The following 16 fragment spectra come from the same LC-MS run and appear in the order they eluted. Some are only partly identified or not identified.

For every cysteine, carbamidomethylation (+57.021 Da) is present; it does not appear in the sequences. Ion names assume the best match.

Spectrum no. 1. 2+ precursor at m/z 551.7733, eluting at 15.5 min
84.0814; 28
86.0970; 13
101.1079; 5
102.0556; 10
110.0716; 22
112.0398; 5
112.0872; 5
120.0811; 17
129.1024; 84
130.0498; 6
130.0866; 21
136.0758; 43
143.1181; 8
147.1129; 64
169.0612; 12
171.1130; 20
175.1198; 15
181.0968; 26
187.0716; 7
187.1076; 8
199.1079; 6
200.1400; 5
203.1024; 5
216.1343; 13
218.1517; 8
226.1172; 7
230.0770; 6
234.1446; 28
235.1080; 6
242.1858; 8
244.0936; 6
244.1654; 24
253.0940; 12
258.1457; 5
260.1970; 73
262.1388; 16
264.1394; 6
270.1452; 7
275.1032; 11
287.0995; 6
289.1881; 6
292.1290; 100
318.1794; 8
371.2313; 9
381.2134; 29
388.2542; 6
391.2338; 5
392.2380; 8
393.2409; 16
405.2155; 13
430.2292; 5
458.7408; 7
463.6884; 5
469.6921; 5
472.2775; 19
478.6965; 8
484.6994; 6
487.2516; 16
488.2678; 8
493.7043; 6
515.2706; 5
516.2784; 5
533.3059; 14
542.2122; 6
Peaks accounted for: 147.1129: y1 +K, 262.1388: y2 +D, 472.2775: y4 +PI, 430.2292: y8^2, 458.7408: y9^2 +G, 487.2516: y10^2 +G, 130.0498: b1 +[Acetyl]-S, 187.0716: b2 +G, 244.0936: b3 +G, 129.1024: y1-18, 130.0866: y1-17, 169.0612: b2-18, 102.0556: a1, 230.0770: int. GGD, 287.0995: int. GGGD, 84.0814: imm K-17, 86.0970: imm L/I, 101.1079: imm K
Best match: [Acetyl]-SGGGDSKPIDK
Confidence in the match: high

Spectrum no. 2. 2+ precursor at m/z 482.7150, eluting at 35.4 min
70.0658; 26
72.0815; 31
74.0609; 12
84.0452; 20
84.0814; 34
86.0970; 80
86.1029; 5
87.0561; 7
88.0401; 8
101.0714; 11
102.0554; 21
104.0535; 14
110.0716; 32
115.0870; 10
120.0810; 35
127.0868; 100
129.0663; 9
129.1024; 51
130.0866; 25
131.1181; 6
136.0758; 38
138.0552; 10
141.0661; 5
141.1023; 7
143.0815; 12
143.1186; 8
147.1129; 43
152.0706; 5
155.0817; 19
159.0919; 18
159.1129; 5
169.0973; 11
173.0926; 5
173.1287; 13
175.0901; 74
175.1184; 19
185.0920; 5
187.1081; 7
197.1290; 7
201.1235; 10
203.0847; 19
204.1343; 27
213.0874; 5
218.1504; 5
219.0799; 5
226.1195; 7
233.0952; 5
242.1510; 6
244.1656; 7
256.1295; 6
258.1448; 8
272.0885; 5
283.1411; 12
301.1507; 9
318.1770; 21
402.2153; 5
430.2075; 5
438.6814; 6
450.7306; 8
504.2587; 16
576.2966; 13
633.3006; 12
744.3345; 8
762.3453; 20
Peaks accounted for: 147.1129: y1 +K, 204.1343: y2 +G, 318.1770: y3 +N, 504.2587: y4 +W, 633.3006: y5 +E, 762.3453: y6 +E, 203.0847: b2 +AM, 129.1024: y1-18, 130.0866: y1-17, 187.1081: y2-17, 301.1507: y3-17, 744.3345: y6-18, 438.6814: y7-17^2, 175.0901: a2, 84.0452: imm E-18, 84.0814: imm K-17, 87.0561: imm N, 102.0554: imm E, 104.0535: imm M, 159.0919: imm W
Best match: AMEEWNGK
Confidence in the match: high

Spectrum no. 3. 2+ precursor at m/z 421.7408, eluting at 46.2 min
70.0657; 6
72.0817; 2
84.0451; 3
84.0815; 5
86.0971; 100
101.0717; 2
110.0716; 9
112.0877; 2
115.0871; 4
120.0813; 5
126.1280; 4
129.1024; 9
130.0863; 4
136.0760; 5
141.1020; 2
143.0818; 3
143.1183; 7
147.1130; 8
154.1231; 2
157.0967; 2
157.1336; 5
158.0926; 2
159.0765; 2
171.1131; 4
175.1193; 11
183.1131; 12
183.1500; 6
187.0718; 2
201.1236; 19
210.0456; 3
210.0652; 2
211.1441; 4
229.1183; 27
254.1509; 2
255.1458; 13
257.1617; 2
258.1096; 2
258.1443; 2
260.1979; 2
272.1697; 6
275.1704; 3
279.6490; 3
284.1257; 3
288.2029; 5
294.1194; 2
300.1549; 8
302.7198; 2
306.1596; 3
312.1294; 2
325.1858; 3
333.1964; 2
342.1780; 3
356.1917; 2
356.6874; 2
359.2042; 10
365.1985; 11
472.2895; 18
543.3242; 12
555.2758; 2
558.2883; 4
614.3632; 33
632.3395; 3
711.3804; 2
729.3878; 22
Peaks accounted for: 175.1193: y1 +R, 272.1697: y2 +P, 359.2042: y3 +S, 472.2895: y4 +L, 543.3242: y5 +A, 614.3632: y6 +A, 729.3878: y7 +D, 365.1985: y7^2, 229.1183: b2 +LD, 300.1549: b3 +A, 158.0926: y1-17, 255.1458: y2-17, 342.1780: y3-17, 711.3804: y7-18, 356.1917: y7-18^2, 356.6874: y7-17^2, 201.1236: a2, 115.0871: int. AA-28, 143.0818: int. AA, 159.0765: int. DA-28, 187.0718: int. DA, 258.1096: int. DAA, 70.0657: imm P, 86.0971: imm L/I, 112.0877: imm R-17
Best match: LDAALSPR
Confidence in the match: high

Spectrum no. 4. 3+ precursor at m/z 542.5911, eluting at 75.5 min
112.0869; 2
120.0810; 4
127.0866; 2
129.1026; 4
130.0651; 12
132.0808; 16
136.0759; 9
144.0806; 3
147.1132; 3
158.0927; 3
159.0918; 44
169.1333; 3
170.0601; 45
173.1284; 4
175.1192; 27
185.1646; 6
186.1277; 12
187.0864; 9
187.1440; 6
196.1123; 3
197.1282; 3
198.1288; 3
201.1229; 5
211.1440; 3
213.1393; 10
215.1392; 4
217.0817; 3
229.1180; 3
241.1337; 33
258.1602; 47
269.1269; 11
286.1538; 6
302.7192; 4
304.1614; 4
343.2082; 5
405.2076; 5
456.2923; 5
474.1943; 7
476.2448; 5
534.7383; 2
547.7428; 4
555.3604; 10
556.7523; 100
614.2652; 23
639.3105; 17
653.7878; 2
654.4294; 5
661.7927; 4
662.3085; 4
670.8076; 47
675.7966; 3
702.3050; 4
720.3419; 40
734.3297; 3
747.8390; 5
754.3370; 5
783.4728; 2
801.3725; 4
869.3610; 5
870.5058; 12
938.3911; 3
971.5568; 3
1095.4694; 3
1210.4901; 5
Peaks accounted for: 175.1192: y1 +R, 304.1614: y2 +E, 405.2076: y3 +T, 476.2448: y4 +A, 639.3105: y5 +Y, 754.3370: y6 +D, 869.3610: y7 +D, 556.7523: y9^2 +SR, 614.2652: y10^2 +D, 670.8076: y11^2 +I, 720.3419: y12^2 +V, 286.1538: b2 +WV, 158.0927: y1-17, 1095.4694: y9-17, 547.7428: y9-18^2, 1210.4901: y10-17, 258.1602: a2, 201.1229: int. ID-28, 229.1180: int. ID, 474.1943: int. DSRD, 112.0869: imm R-17, 136.0759: imm Y, 159.0918: imm W
Best match: WVIDSRDDYATER
Confidence in the match: high

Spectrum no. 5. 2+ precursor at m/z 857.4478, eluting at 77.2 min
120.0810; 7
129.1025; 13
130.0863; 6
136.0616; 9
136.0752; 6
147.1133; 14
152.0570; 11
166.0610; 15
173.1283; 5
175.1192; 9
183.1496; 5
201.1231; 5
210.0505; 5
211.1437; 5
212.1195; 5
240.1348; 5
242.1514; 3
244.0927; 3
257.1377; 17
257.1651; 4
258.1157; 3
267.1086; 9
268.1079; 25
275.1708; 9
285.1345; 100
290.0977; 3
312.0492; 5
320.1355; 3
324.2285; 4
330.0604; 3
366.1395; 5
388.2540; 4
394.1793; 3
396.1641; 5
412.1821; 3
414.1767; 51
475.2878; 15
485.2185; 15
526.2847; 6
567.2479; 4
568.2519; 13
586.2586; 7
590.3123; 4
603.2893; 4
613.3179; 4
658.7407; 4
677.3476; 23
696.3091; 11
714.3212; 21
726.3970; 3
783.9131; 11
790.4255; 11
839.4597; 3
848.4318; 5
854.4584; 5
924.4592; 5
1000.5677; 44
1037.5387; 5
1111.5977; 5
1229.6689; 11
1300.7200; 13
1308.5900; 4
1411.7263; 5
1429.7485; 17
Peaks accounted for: 147.1133: y1 +K, 275.1708: y2 +Q, 388.2540: y3 +L, 475.2878: y4 +S, 590.3123: y5 +D, 677.3476: y6 +S, 790.4255: y7 +I, 1000.5677: y9 +PI, 1229.6689: y11 +TQ, 1300.7200: y12 +A, 1429.7485: y13 +E, 783.9131: y14^2 +H, 285.1345: b2 +FH, 414.1767: b3 +E, 485.2185: b4 +A, 586.2586: b5 +T, 714.3212: b6 +Q, 924.4592: b8 +PI, 1037.5387: b9 +I, 129.1025: y1-18, 130.0863: y1-17, 1111.5977: y10-17, 1411.7263: y13-18, 396.1641: b3-18, 568.2519: b5-18, 696.3091: b6-18, 257.1377: a2, 848.4318: precursor-18^2, 173.1283: int. IS-28, 183.1496: int. PI-28, 201.1231: int. IS, 211.1437: int. PI, 242.1514: int. LQ, 267.1086: int. HE, 290.0977: int. SDS, 324.2285: int. PII, 526.2847: int. PIISD, 613.3179: int. PIISDS, 120.0810: imm F
Best match: FHEATQPIISDSLQK
Confidence in the match: high

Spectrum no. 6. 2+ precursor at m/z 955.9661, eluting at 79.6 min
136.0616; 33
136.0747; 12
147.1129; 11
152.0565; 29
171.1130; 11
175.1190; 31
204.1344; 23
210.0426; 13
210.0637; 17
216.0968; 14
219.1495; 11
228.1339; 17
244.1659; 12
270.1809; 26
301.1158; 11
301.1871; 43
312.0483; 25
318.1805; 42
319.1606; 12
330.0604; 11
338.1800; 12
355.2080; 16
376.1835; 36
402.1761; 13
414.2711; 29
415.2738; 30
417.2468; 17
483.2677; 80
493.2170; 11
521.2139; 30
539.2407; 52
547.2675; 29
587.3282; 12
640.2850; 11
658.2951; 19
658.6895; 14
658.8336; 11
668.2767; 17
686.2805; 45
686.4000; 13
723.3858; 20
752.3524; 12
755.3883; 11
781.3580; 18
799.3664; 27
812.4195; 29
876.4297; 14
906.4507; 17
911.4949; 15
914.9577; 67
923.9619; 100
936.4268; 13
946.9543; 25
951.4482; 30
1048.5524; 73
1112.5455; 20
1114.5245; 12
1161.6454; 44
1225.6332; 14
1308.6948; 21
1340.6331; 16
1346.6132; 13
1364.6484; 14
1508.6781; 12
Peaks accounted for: 175.1190: y1 +R, 547.2675: y5, 876.4297: y8 +TLD, 1112.5455: y10 +HV, 1225.6332: y11 +I, 755.3883: y13^2 +HF, 812.4195: y14^2 +N, 686.2805: b6, 799.3664: b7 +I, 936.4268: b8 +H, 1364.6484: b12, 355.2080: y3-64, 402.1761: y3-17, 483.2677: y5-64, 911.4949: y9-64, 1048.5524: y10-64, 1308.6948: y12-64, 723.3858: y13-64^2, 521.2139: b5-18, 668.2767: b6-18, 781.3580: b7-18, 658.2951: a6, 923.9619: precursor-64^2, 946.9543: precursor-18^2, 338.1800: int. HVT
Best match: ETGNHFIHVTLDGAPM[Oxidation]R
Confidence in the match: high

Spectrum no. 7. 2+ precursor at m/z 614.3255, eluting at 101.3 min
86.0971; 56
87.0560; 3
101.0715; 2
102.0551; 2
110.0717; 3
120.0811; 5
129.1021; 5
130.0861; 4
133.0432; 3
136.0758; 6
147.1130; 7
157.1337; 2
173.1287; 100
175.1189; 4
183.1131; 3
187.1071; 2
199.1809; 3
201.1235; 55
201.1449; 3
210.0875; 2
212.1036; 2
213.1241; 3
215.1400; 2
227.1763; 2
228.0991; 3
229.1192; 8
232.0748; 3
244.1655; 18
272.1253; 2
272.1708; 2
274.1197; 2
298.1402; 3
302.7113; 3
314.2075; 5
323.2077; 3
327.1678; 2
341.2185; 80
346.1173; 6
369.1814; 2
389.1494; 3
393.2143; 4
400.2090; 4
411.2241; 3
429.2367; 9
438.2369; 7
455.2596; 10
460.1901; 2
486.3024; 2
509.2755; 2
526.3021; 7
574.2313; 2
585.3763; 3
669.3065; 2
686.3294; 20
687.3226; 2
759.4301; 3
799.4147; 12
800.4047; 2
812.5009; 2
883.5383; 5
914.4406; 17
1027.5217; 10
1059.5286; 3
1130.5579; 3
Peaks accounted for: 147.1130: y1 +K, 244.1655: y2 +P, 341.2185: y3 +P, 455.2596: y4 +N, 526.3021: y5 +A, 686.3294: y6 +C, 799.4147: y7 +I, 400.2090: y7^2, 914.4406: y8 +D, 1027.5217: y9 +L, 201.1235: b2 +SL, 314.2075: b3 +L, 429.2367: b4 +D, 129.1021: y1-18, 130.0861: y1-17, 323.2077: y3-18, 438.2369: y4-17, 509.2755: y5-17, 669.3065: y6-17, 183.1131: b2-18, 411.2241: b4-18, 173.1287: a2, 199.1809: int. LL-28, 212.1036: int. NP, 227.1763: int. LL, 229.1192: int. LD, 232.0748: int. CA, 274.1197: int. IC, 346.1173: int. CAN, 389.1494: int. DIC, 460.1901: int. DICA, 86.0971: imm L/I, 87.0560: imm N, 133.0432: imm C(cam)
Best match: SLLDICANPPK
Confidence in the match: high

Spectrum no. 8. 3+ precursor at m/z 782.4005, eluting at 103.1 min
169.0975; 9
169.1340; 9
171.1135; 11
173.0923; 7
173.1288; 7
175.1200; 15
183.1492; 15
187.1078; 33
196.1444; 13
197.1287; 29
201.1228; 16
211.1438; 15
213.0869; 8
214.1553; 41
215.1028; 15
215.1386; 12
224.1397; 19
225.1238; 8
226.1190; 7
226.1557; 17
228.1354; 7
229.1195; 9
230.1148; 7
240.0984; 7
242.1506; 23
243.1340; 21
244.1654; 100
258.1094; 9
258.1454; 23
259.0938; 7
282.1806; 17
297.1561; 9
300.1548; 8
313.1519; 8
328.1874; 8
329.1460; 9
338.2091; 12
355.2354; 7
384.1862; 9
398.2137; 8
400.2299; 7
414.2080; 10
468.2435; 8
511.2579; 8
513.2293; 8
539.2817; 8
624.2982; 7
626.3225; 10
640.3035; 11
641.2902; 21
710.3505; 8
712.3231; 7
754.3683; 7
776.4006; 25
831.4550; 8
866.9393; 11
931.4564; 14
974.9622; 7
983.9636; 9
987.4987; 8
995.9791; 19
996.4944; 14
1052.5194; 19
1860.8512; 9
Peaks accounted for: 244.1654: y2 +PK, 776.4006: y8, 710.3505: y13^2, 866.9393: y16^2 +ALE, 931.4564: y17^2 +E, 995.9791: y18^2 +E, 1052.5194: y19^2 +L, 242.1506: b2 +QL, 355.2354: b3 +L, 226.1557: y2-18, 224.1397: b2-18, 225.1238: b2-17, 338.2091: b3-17, 214.1553: a2, 414.2080: int. ERQ
Best match: QLLEEALERQETESATSSVPK
Confidence in the match: fairly high

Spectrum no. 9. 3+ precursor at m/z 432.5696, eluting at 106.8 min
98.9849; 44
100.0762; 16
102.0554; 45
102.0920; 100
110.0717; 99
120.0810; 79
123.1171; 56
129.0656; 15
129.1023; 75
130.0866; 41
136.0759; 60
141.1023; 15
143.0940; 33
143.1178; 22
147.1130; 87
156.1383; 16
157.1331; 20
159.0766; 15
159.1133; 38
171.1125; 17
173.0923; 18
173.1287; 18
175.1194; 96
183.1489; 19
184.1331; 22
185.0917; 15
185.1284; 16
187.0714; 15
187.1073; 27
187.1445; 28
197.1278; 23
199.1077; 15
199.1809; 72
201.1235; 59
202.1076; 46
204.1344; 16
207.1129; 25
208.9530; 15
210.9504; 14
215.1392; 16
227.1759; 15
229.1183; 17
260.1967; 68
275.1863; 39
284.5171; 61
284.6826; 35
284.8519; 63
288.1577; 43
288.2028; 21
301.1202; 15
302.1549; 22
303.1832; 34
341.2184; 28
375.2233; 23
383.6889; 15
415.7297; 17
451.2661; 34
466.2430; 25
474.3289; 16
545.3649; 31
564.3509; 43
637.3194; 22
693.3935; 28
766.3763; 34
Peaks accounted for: 175.1194: y1 +R, 288.2028: y2 +L, 693.3935: y5 +YLE, 341.2184: b3 +VLQ, 766.3763: b6 +DFY, 102.0554: imm E, 120.0810: imm F, 136.0759: imm Y
Best match: VLQDFYLELR
Confidence in the match: medium

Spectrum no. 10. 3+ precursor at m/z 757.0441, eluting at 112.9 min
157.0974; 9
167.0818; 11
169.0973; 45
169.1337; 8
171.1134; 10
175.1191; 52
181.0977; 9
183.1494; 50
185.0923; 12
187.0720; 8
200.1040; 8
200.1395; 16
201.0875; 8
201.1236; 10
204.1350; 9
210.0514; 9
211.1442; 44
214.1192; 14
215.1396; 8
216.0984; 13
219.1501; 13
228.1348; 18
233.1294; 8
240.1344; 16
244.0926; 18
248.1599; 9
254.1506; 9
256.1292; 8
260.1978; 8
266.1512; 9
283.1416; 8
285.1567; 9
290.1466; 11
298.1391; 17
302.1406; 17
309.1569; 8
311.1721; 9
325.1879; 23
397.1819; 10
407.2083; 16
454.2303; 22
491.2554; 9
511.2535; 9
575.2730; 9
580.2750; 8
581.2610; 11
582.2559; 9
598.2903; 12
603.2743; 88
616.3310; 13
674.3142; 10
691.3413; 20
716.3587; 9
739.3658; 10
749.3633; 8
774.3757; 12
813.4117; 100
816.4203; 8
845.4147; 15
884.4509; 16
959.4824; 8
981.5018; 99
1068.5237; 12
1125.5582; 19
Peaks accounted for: 175.1191: y1 +R, 290.1466: y2 +D, 603.2743: y5 +PSE, 302.1406: y5^2, 716.3587: y6 +L, 813.4117: y7 +P, 407.2083: y7^2, 884.4509: y8 +A, 981.5018: y9 +P, 491.2554: y9^2, 1125.5582: y11 +GS, 691.3413: b7, 674.3142: b7-17, 157.0974: int. SP-28, 167.0818: int. SP-18, 169.0973: int. PA, 171.1134: int. GL, 183.1494: int. LP-28, 185.0923: int. SP, 187.0720: int. EG, 200.1040: int. QA, 200.1395: int. LN-28, 211.1442: int. LP, 216.0984: int. SQ, 228.1348: int. LN, 244.0926: int. NE, 256.1292: int. SPA, 266.1512: int. PAP, 325.1879: int. PLN, 454.2303: int. PLNE, 511.2535: int. PLNEG
Best match: YSQAAGLPLNEGSPAPLPSEDR
Confidence in the match: fairly high

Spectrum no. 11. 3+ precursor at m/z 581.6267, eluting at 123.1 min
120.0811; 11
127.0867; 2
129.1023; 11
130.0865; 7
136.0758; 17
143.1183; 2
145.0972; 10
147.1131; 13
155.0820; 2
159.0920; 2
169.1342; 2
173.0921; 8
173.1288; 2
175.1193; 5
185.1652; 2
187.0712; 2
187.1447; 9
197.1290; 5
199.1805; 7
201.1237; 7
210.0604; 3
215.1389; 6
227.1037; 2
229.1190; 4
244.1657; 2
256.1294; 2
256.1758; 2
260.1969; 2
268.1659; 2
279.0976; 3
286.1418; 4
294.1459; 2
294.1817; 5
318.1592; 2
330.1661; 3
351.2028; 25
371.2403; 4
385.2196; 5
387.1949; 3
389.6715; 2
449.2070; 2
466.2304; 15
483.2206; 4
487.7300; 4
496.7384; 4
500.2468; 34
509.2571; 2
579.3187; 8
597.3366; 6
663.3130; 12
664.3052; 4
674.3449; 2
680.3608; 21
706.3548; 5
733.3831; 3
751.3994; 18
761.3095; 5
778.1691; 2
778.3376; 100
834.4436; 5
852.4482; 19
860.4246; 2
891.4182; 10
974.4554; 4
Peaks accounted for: 147.1131: y1 +K, 294.1817: y2 +F, 351.2028: y3 +G, 466.2304: y4 +D, 579.3187: y5 +L, 680.3608: y6 +T, 751.3994: y7 +A, 852.4482: y8 +T, 256.1758: b2 +RV, 385.2196: b3 +E, 500.2468: b4 +D, 663.3130: b5 +Y, 778.3376: b6 +D, 389.6715: b6^2, 891.4182: b7 +I, 496.7384: b8^2 +T, 129.1023: y1-18, 130.0865: y1-17, 449.2070: y4-17, 733.3831: y7-18, 834.4436: y8-18, 120.0811: b2-17^2, 483.2206: b4-17, 761.3095: b6-17, 974.4554: b8-18, 487.7300: b8-18^2, 145.0972: int. TA-28, 155.0820: int. TA-18, 173.0921: int. TA, 187.1447: int. IT-28, 197.1290: int. IT-18, 201.1237: int. VE-28, 215.1389: int. IT, 229.1190: int. VE, 279.0976: int. DY, 286.1418: int. LDG, 330.1661: int. DIT, 136.0758: imm Y
Best match: RVEDYDITATLDGFK
Confidence in the match: high

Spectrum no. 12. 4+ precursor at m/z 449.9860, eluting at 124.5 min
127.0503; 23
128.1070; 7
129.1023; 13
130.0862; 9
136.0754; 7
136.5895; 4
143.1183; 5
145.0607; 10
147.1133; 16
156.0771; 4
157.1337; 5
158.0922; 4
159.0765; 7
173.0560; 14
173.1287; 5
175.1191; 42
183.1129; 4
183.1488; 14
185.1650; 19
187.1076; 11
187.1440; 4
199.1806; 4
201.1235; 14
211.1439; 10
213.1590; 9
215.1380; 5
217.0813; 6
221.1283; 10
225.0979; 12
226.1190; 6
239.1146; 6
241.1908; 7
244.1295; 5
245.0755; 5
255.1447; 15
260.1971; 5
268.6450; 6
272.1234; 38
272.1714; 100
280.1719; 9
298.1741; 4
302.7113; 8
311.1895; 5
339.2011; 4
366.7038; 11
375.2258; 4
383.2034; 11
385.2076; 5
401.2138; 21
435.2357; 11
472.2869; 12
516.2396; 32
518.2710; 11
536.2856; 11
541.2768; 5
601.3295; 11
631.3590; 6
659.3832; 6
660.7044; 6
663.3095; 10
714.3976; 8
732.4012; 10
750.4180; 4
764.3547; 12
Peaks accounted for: 175.1191: y1 +R, 272.1714: y2 +P, 136.5895: y2^2, 401.2138: y3 +E, 516.2396: y4 +D, 663.3095: y5 +F, 764.3547: y6 +T, 173.0560: b2 +GD, 272.1234: b3 +V, 385.2076: b4 +L, 158.0922: y1-17, 255.1447: y2-17, 383.2034: y3-18, 145.0607: a2, 244.1295: a3, 173.1287: int. LS-28, 183.1129: int. LS-18, 183.1488: int. LP-28, 185.1650: int. VL-28, 187.1440: int. TI-28, 201.1235: int. LS, 211.1439: int. LP, 213.1590: int. VL, 215.1380: int. TI, 217.0813: int. DE-28, 225.0979: int. SH, 239.1146: int. HT, 245.0755: int. DE, 298.1741: int. PLS, 435.2357: int. PLSH, 536.2856: int. PLSHT
Best match: GDVLPLSHTITFDEPR
Confidence in the match: high

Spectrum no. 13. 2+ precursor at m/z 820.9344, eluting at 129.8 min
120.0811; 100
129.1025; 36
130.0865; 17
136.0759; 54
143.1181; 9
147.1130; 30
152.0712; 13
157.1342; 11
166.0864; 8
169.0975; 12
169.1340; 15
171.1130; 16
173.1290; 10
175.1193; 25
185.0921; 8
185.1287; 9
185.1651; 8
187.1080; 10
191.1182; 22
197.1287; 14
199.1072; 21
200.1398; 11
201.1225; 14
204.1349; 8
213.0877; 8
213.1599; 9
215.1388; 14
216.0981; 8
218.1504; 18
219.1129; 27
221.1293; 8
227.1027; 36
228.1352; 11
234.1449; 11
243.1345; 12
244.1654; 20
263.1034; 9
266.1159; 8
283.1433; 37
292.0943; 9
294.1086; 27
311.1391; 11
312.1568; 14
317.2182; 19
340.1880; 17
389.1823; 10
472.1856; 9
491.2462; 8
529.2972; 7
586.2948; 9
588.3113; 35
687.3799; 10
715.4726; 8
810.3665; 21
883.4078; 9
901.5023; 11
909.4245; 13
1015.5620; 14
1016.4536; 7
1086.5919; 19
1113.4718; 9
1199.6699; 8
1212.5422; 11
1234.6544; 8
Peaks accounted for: 147.1130: y1 +K, 218.1504: y2 +A, 317.2182: y3 +V, 715.4726: y7, 219.1129: b2 +FA, 129.1025: y1-18, 130.0865: y1-17, 200.1398: y2-18, 201.1225: y2-17, 389.1823: b4-18, 191.1182: a2, 120.0811: imm F
Best match: FASTFDQEATLIVAK
Confidence in the match: fairly high
Further peaks fit a co-eluting peptide: LGPDGKGEDEDVPELVGDFDAASK/3 at m/z 820.72, with 171.1130: b2, 234.1449: y2, 491.2462: y5, 810.3665: y8, 1113.4718: b11, 1212.5422: b12

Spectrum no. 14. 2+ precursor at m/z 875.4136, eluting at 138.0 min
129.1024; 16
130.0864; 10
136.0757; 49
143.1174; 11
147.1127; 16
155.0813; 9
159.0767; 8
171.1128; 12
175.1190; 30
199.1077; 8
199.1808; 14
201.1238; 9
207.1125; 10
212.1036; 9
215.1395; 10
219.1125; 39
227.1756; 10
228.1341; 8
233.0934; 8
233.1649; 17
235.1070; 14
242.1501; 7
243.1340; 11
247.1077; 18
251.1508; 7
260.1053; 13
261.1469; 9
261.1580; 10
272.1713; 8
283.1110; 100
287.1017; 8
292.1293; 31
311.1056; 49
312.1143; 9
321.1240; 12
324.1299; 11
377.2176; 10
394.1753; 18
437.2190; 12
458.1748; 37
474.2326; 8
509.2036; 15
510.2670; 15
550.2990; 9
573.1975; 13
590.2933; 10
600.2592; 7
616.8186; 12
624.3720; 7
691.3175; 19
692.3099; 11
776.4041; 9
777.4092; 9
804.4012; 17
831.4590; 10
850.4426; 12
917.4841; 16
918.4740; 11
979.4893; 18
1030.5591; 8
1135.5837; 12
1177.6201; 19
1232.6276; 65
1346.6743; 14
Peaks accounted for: 261.1469: y2 +LE, 624.3720: y5 +HII, 1177.6201: y11, 311.1056: b2 +M[Oxidation]Y, 458.1748: b3 +F, 573.1975: b4 +D, 243.1340: y2-18, 247.1077: b2-64, 394.1753: b3-64, 509.2036: b4-64, 283.1110: a2, 324.1299: int. GEH, 136.0757: imm Y
Best match: M[Oxidation]YFDPNGVGEHIILE
Confidence in the match: fairly high
Further peaks fit a co-eluting peptide: YAGLNPGVEFISNVDR/2 at m/z 875.94, with 175.1190: y1, 235.1070: b2, 292.1293: b3, 590.2933: y5, 850.4426: y7, 979.4893: y8, 1232.6276: y11, 1346.6743: y12

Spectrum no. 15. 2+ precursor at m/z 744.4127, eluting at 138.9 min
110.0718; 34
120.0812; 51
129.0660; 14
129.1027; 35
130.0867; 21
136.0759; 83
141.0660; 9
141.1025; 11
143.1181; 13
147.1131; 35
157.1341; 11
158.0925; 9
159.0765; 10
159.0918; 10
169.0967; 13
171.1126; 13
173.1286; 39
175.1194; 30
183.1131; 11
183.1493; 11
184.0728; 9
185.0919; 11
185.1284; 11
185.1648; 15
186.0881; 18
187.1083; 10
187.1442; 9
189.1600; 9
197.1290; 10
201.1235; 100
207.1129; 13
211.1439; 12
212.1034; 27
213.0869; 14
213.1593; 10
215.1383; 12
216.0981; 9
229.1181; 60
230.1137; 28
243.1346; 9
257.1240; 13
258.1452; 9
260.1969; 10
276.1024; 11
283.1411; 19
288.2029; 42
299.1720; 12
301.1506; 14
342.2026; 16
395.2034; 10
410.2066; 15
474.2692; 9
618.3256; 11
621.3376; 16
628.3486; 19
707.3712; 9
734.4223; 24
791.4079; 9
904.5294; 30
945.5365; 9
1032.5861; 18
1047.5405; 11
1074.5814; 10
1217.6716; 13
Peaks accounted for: 147.1131: y1 +K, 618.3256: y5, 1047.5405: y9, 229.1181: b2 +DL, 342.2026: b3 +I, 129.1027: y1-18, 130.0867: y1-17, 201.1235: a2, 159.0918: imm W
Best match: DLIVTQTVWEGVK
Confidence in the match: fairly high

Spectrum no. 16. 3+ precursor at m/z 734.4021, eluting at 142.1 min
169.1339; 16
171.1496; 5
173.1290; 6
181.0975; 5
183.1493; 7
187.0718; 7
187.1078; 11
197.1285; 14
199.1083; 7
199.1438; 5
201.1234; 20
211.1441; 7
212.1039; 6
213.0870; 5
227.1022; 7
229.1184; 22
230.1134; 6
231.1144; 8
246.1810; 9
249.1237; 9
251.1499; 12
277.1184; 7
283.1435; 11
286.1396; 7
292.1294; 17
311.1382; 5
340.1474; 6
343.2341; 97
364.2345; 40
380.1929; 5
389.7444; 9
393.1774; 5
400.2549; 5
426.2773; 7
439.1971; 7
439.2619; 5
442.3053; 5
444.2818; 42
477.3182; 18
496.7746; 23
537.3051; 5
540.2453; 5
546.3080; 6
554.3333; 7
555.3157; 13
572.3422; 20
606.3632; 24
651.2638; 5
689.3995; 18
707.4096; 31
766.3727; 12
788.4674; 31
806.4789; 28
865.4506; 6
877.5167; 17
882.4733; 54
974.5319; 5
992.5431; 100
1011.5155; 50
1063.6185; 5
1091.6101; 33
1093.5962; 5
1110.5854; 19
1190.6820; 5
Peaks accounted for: 246.1810: y2 +VK, 343.2341: y3 +P, 444.2818: y4 +T, 572.3422: y5 +Q, 882.4733: y7 +FY, 1011.5155: y8 +E, 1110.5854: y9 +V, 364.2345: b3 +LLH, 477.3182: b4 +L, 606.3632: b5 +E, 707.4096: b6 +T, 806.4789: b7 +V, 877.5167: b8 +A, 439.2619: b8^2, 992.5431: b9 +D, 496.7746: b9^2, 1091.6101: b10 +V, 546.3080: b10^2, 1190.6820: b11 +V, 554.3333: y5-18, 555.3157: y5-17, 865.4506: y7-17, 689.3995: b6-18, 788.4674: b7-18, 974.5319: b9-18, 537.3051: b10-18^2, 1063.6185: a10, 169.1339: int. PV-28, 171.1496: int. VV-28, 173.1290: int. TV-28, 181.0975: int. TP-18, 187.0718: int. AD, 197.1285: int. PV, 199.1083: int. TP, 199.1438: int. VV, 201.1234: int. TV, 212.1039: int. QT-18, 229.1184: int. VE, 230.1134: int. QT, 249.1237: int. EF-28, 251.1499: int. LH, 277.1184: int. EF, 283.1435: int. FY-28, 286.1396: int. VAD, 292.1294: int. YQ, 311.1382: int. FY, 380.1929: int. HLE, 393.1774: int. YQT, 439.1971: int. FYQ, 540.2453: int. FYQT
Best match: LLHLETVADVVEFYQTPVK
Confidence in the match: high

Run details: The study's record names Caenorhabditis elegans and Homo sapiens. Enzymatic digestion was performed using trypsin. Recorded with HCD fragmentation (instrument: Q Exactive HF).